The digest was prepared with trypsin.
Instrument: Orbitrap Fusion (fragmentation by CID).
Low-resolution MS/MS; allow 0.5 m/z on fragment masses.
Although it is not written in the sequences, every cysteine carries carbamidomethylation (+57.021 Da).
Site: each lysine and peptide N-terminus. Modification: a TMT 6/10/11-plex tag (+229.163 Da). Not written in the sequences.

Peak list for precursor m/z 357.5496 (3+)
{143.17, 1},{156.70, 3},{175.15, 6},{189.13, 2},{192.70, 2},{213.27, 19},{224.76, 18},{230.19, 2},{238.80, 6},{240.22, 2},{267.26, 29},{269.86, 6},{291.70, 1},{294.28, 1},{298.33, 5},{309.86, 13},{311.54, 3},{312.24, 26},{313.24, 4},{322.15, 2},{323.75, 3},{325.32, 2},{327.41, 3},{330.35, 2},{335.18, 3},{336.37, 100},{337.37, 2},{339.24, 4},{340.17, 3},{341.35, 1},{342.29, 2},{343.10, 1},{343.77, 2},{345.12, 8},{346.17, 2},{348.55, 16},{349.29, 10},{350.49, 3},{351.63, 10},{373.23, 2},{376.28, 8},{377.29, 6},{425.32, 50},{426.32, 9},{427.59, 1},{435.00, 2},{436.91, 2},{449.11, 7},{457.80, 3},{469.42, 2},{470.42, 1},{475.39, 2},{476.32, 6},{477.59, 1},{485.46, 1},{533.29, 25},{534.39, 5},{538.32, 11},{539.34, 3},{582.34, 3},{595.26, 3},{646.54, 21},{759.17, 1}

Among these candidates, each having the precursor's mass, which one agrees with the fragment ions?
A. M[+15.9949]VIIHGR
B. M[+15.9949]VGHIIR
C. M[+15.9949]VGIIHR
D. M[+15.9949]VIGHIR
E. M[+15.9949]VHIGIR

C

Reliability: 0.99
Fragment assignments:
mz,ion
156.70,y(2)^2
175.15,y(1)
213.27,y(3)^2
267.26,b(3)^2
269.86,y(4)^2
298.33,y(5)^2
312.24,y(2)
323.75,b(4)^2
349.29,a(1)
351.63,precursor-H2O^3
425.32,y(3)
426.32,y(3) iso1
476.32,b(2)
533.29,b(3)
534.39,b(3) iso1
538.32,y(4)
539.34,y(4) iso1
646.54,b(4)